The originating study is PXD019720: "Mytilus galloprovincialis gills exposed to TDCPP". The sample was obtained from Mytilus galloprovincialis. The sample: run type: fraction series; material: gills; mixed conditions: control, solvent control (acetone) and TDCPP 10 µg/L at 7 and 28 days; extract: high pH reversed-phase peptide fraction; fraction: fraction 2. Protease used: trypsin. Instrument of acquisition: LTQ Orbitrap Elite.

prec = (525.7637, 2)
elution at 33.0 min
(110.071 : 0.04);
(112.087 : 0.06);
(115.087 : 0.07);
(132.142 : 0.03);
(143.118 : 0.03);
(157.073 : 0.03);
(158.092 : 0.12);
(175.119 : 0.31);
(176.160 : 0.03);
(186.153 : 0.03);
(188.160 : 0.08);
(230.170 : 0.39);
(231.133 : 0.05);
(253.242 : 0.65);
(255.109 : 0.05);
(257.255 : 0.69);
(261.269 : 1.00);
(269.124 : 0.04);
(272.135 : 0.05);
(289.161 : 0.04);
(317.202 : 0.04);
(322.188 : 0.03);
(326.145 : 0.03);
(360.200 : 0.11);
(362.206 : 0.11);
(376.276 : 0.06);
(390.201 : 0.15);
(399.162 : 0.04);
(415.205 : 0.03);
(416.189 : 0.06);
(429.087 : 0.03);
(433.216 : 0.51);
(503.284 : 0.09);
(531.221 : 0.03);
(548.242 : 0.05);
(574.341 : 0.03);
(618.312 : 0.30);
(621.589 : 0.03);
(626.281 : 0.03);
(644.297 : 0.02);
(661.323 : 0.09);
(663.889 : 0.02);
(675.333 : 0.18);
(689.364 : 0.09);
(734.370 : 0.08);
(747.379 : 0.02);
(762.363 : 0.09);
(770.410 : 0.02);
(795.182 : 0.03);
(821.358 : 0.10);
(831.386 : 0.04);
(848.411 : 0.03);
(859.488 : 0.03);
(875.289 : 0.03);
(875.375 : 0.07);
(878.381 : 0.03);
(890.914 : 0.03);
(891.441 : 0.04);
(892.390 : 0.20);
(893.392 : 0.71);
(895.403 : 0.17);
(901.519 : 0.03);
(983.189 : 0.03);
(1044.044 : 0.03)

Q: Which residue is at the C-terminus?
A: Arginine (R).

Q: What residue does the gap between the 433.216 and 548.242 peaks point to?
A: Gap of 115.026 observed, consistent with residue mass 115.027 for aspartate (D).

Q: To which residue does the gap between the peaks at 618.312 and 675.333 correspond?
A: Delta = 57.021; match: glycine (G) (residue mass 57.021).

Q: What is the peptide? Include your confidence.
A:
* [TMT6plex]-C[Carbamidomethyl]LDGSNR 0.99

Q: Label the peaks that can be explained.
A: y1 175.119 | y2 289.161 | y4 433.216 | y5 548.242 | y6 661.323 | b1 390.201 | b2 503.284 | b3 618.312 | b4 675.333 | b5 762.363 | y1-NH3 158.092 | y2-NH3 272.135 | y4-H2O 415.205 | y4-NH3 416.189 | y6-NH3 644.297 | a1 362.206 | a5 734.370 | immonium R-NH3 112.087 | intact tag 230.170

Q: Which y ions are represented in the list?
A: y1, y2, y4, y5 and y6.

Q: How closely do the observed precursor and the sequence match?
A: Against the calculated m/z of 525.7636, the error is +0.2 ppm.